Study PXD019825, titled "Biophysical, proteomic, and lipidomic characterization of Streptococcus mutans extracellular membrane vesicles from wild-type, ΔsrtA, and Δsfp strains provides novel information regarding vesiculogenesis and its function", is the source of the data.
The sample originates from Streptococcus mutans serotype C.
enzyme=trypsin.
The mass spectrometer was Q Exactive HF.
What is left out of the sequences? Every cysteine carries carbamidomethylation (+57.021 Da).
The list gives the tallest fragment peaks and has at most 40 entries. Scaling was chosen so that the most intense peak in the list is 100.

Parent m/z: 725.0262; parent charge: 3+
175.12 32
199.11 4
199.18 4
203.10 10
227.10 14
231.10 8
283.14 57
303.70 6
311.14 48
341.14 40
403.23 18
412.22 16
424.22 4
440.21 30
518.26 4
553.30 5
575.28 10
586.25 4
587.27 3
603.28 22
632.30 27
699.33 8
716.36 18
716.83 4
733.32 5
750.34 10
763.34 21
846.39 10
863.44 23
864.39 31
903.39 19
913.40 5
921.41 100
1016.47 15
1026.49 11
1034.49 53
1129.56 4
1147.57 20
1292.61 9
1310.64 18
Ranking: {"FYIPENVYIIGTMNDIDR": 0.99}
Mods: none
Chemical formula: C99H149N23O30S
Precursor mass error: +0.3 ppm
Backbone bonds with an ion: 12 of 17
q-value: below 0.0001
Organism: Streptococcus mutans
Measured neutral mass: 2172.057 Da
Residues the ladder does not order: F1-Y2, P4-V7, I16-D17
Fragment assignments: 175.12 y1; 199.11 internal PE-CO; 227.10 internal PE; 283.14 a2; 311.14 b2; 341.14 internal PEN; 403.23 y3; 424.22 b3; 440.21 internal PENV; 518.26 y4; 603.28 internal PENVY; 632.30 y5; 716.36 internal PENVYI; 763.34 y6; 863.44 b7; 864.39 y7; 903.39 y8-H2O; 921.41 y8; 1016.47 y9-H2O; 1026.49 b8; 1034.49 y9; 1129.56 y10-H2O; 1147.57 y10; 1310.64 y11